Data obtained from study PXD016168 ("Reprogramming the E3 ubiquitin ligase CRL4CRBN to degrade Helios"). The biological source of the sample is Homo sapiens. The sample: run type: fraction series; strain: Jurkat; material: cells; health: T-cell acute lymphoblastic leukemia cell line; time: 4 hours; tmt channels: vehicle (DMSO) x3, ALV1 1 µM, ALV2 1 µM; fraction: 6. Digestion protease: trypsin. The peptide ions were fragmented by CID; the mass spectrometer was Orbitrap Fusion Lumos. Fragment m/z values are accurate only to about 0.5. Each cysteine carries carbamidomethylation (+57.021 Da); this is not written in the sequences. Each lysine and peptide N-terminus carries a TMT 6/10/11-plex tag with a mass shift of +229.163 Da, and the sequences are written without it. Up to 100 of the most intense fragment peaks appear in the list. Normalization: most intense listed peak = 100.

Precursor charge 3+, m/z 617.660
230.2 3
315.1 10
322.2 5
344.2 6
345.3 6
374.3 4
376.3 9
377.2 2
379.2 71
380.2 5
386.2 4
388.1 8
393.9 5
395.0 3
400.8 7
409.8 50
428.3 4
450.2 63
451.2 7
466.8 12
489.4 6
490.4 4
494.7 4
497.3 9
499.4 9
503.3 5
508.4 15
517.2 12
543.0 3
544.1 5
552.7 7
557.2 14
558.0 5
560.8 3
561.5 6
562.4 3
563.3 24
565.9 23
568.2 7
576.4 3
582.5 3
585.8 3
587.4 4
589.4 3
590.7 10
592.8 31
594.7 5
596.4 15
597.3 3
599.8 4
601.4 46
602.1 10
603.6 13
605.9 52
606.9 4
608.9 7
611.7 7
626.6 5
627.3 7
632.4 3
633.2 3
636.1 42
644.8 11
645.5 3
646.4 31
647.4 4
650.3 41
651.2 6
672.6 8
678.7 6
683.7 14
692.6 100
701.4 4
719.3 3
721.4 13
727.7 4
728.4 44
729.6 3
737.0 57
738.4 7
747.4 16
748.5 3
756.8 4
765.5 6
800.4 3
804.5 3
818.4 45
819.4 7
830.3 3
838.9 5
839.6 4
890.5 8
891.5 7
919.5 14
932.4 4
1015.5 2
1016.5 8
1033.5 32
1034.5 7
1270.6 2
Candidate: VVAFTGDNPASLAGM(ox)R [99%]
Modifications: oxidation on M15
Chemical formula: C77[13C]4H132N21[15N]O25S
Theoretical neutral mass: 1849.9559 Da
Backbone bonds with an ion: 13 of 15
Protein's organism: Homo sapiens
Neutral mass: 1849.958 Da
Fragment annotation: 322.2 [y2] | 379.2 [y3] | 380.2 [y3 iso1] | 409.8 [y8^2] | 428.3 [b2] | 450.2 [y4] | 451.2 [y4 iso1] | 466.8 [y9^2] | 499.4 [b3] | 508.4 [b8-18^2] | 517.2 [b8^2] | 563.3 [y5] | 565.9 [b9^2] | 601.4 [b10^2] | 603.6 [y12^2] | 636.1 [b11-18^2] | 644.8 [b11^2] | 646.4 [b4] | 647.4 [b4 iso1] | 650.3 [y6] | 651.2 [y6 iso1] | 692.6 [b12-18^2] | 701.4 [b12^2] | 721.4 [y7] | 737.0 [b13^2] | 747.4 [b5] | 748.5 [b5 iso1] | 804.5 [b6] | 818.4 [y8] | 819.4 [y8 iso1] | 919.5 [b7] | 932.4 [y9] | 1033.5 [b8] | 1034.5 [b8 iso1] | 1270.6 [b11-18]